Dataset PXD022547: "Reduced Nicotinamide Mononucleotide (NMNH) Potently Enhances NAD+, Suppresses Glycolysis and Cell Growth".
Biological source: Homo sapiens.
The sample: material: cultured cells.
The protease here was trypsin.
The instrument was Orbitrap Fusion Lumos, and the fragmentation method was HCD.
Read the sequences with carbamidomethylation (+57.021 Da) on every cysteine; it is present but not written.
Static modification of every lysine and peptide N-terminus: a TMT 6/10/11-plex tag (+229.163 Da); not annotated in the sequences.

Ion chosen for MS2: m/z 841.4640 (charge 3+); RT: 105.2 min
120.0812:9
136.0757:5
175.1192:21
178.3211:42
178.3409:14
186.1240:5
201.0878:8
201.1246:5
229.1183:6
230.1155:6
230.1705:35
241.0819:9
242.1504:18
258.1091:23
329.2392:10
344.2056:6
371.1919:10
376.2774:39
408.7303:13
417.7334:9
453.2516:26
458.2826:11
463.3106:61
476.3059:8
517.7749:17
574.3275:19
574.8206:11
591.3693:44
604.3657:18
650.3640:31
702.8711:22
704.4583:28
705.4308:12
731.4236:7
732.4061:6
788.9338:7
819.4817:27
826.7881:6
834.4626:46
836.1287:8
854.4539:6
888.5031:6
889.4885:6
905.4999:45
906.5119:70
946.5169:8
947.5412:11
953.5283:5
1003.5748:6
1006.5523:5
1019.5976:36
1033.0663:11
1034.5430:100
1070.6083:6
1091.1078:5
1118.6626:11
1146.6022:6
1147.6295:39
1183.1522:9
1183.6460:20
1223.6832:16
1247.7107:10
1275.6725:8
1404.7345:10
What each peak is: 376.2774: y1 +K, 463.3106: y2 +S, 591.3693: y3 +Q, 704.4583: y4 +L, 819.4817: y5 +D, 906.5119: y6 +S, 1019.5976: y7 +I, 1118.6626: y8 +V, 1247.7107: y9 +E, 329.2392: b1 +V, 476.3059: b2 +F, 604.3657: b3 +Q, 834.4626: b5 +TE, 905.4999: b6 +A, 1034.5430: b7 +E, 1147.6295: b8 +L, 1275.6725: b9 +Q, 1404.7345: b10 +E, 888.5031: y6-H2O, 889.4885: y6-NH3, 1006.5523: a7, 201.0878: internal EA, 201.1246: internal IS, 229.1183: internal EV, 230.1155: internal QT, 242.1504: internal LQ, 258.1091: internal QE, 371.1919: internal ELQ, 120.0812: immonium F, 230.1705: intact tag
Peptide: VFQTEAELQEVISDLQSK (high)
Mods: only the fixed ones
Elemental formula: C106[13C]8H186N24[15N]2O37
Calculated mass: 2521.3681 Da
Share of listed intensity explained: 64%
Backbone bonds with an ion: 16 of 17
Organism: Homo sapiens
Residues whose order the peaks leave open: T4-E5